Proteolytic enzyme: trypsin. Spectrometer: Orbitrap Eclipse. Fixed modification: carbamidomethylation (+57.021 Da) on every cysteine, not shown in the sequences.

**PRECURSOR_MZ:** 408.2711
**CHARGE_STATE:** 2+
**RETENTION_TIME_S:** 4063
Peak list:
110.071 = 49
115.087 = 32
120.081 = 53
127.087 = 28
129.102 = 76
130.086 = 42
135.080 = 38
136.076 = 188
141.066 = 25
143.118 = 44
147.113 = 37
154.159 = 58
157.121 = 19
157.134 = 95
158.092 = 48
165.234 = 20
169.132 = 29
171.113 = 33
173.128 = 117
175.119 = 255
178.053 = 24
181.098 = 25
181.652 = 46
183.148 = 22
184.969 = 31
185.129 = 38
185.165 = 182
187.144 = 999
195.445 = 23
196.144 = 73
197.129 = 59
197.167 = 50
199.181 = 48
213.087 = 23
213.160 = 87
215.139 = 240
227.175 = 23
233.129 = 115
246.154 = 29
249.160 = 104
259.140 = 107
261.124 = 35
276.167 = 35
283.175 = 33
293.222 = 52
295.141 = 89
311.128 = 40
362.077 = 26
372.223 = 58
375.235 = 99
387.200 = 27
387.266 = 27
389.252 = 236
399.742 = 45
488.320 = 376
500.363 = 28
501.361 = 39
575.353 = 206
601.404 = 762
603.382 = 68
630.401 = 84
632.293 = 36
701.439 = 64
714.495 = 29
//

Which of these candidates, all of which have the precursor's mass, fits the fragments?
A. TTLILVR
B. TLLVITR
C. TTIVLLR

The answer is TLLVITR, option B.

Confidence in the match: 99%
Fragment annotation:
158.092  y1-NH3
175.119  y1
185.165  LV-CO internal
187.144  a2
197.129  b2-H2O
199.181  LL-CO internal
213.160  LV internal
215.139  b2
227.175  LL internal
259.140  y2-NH3
276.167  y2
372.223  y3-NH3
389.252  y3
488.320  y4
601.404  y5
714.495  y6